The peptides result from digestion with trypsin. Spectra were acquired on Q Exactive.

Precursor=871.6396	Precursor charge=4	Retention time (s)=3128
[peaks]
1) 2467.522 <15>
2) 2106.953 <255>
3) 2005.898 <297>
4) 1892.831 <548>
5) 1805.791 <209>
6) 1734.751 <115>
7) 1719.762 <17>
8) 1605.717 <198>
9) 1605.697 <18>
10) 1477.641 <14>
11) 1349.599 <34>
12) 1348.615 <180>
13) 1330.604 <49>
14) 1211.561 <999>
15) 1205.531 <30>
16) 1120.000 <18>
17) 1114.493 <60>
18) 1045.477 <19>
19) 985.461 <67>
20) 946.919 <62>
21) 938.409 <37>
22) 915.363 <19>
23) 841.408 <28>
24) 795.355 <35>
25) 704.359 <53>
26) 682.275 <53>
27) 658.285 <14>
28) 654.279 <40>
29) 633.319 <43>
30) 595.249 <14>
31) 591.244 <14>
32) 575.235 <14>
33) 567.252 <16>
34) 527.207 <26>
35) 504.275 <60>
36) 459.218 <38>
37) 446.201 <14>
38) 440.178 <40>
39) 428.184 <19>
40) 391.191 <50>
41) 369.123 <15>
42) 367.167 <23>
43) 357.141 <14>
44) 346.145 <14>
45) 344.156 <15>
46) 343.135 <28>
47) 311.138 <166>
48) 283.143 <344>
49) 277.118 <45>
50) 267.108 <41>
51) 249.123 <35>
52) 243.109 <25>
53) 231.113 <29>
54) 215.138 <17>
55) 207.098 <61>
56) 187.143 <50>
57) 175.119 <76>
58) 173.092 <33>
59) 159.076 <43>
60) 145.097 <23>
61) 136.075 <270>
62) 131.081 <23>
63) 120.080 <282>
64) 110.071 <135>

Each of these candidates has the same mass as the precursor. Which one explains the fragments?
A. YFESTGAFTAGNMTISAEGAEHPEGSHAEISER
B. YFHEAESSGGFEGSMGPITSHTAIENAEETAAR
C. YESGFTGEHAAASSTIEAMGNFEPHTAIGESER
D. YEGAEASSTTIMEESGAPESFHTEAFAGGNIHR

Option A: YFESTGAFTAGNMTISAEGAEHPEGSHAEISER. How many b and y ions does each candidate match? 21 for A, 2 for B, 2 for C and 2 for D.

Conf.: 99%
Peaks accounted for: 110.071: immonium H; 120.080: immonium F; 131.081: int. TG-CO; 136.075: immonium Y; 145.097: int. TA-CO; 159.076: int. TG; 173.092: int. TA; 175.119: y1; 187.143: int. TI-CO; 215.138: int. TI; 231.113: int. FT-H2O; 243.109: int. AGN; 249.123: int. FT; 267.108: int. EH; 277.118: int. FE; 283.143: a2; 311.138: b2; 344.156: int. TAGN; 391.191: y3; 440.178: b3; 504.275: y4; 527.207: b4; 633.319: y5; 704.359: y6; 841.408: y7; 938.409: y18-NH3++; 946.919: y18++; 985.461: y9; 1045.477: y20-NH3++; 1114.493: y10; 1211.561: y11; 1330.604: y12-H2O; 1348.615: y12; 1477.641: y13; 1605.717: y15; 1734.751: y16; 1805.791: y17; 1892.831: y18; 2005.898: y19; 2106.953: y20